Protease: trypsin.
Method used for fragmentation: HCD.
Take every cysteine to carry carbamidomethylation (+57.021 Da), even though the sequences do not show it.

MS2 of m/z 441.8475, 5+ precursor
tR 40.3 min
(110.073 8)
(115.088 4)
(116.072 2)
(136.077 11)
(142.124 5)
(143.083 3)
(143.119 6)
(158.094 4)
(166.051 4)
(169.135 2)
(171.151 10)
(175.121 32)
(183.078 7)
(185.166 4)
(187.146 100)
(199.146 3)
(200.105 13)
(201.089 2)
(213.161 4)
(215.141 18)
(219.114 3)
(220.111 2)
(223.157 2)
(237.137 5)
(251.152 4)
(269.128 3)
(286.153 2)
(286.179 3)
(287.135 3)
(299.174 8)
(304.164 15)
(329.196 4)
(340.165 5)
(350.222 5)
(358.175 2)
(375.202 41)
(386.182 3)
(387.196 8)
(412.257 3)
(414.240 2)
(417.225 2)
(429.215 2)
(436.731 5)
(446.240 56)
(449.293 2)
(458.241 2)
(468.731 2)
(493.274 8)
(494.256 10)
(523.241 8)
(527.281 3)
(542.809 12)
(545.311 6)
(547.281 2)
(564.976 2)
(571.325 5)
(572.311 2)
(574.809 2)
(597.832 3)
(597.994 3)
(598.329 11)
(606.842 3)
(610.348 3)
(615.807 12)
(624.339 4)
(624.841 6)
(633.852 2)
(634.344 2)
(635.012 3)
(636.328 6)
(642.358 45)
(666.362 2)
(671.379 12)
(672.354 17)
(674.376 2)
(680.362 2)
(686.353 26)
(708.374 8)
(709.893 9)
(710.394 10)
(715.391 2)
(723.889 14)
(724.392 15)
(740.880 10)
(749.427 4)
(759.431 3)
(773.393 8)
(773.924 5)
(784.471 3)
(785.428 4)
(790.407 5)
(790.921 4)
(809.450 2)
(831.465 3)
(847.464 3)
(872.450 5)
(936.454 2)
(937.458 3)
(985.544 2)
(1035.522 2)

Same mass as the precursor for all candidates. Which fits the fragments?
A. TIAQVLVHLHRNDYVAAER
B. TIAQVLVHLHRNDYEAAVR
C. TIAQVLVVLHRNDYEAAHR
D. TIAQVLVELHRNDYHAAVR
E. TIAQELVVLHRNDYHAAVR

Choice A, TIAQVLVHLHRNDYVAAER. In terms of matched b and y ions, the counts are 19 for A, 16 for B, 10 for C, 10 for D and 5 for E.

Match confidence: secure, 99%
Fragment assignments: 175.121 [y1 +R]; 304.164 [y2 +E]; 375.202 [y3 +A]; 446.240 [y4 +A]; 545.311 [y5 +V]; 708.374 [y6 +Y]; 547.281 [y9 2+ +RND]; 615.807 [y10 2+ +H]; 672.354 [y11 2+ +L]; 740.880 [y12 2+ +H]; 494.256 [y12 3+]; 790.407 [y13 2+ +V]; 527.281 [y13 3+]; 564.976 [y14 3+ +L]; 597.994 [y15 3+ +V]; 215.141 [b2 +TI]; 286.179 [b3 +A]; 414.240 [b4 +Q]; 749.427 [b13 2+]; 158.094 [y1-NH3]; 286.153 [y2-H2O]; 287.135 [y2-NH3]; 358.175 [y3-NH3]; 429.215 [y4-NH3]; 187.146 [a2]; 115.088 [AA-CO internal]; 143.083 [AA internal]; 183.078 [AE-H2O internal]; 185.166 [VL-CO internal]; 200.105 [AQ internal]; 201.089 [AE internal]; 213.161 [VL internal]; 223.157 [HL-CO internal]; 237.137 [VH internal]; 251.152 [HL internal]; 299.174 [AQV internal]; 350.222 [LVH internal]; 386.182 [RND internal]; 412.257 [IAQV internal]; 449.293 [VLVH internal]; 523.241 [HRND internal]; 110.073 [immonium H]; 136.077 [immonium Y]